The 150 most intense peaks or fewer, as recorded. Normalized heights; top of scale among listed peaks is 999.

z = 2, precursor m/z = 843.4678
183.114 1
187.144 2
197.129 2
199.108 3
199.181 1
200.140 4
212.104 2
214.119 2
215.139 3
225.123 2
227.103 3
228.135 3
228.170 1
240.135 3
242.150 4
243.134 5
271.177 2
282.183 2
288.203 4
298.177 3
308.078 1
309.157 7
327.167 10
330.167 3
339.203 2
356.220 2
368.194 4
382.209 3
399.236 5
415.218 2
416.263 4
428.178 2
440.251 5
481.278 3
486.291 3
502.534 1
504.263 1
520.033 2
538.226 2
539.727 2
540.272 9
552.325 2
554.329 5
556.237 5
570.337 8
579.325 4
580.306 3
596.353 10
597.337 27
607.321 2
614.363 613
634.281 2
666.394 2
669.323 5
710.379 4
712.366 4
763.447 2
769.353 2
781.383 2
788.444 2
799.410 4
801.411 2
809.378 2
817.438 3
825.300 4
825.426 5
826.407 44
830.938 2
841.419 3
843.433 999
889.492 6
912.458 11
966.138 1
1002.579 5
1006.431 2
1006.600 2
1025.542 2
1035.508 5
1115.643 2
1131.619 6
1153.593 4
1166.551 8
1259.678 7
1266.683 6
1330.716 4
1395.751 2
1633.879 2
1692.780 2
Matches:
#1 LELAQELTMLQLQR, probability 60%
Annotated peaks: y3 = 416.263 | y6 = 788.444 | y7 = 889.492 | y8 = 1002.579 | y9 = 1131.619 | y10 = 1259.678 | y11 = 1330.716 | b2 = 243.134 | b3 = 356.220 | y3-NH3 = 399.236 | b2-H2O = 225.123 | a2 = 215.139

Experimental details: Source organism: Saccharomyces cerevisiae. Proteins were digested with trypsin. The instrument in this experiment was Orbitrap Fusion Lumos. These are deconvoluted peaks, so an ion of higher charge, the precursor included, can appear at its 1+ m/z.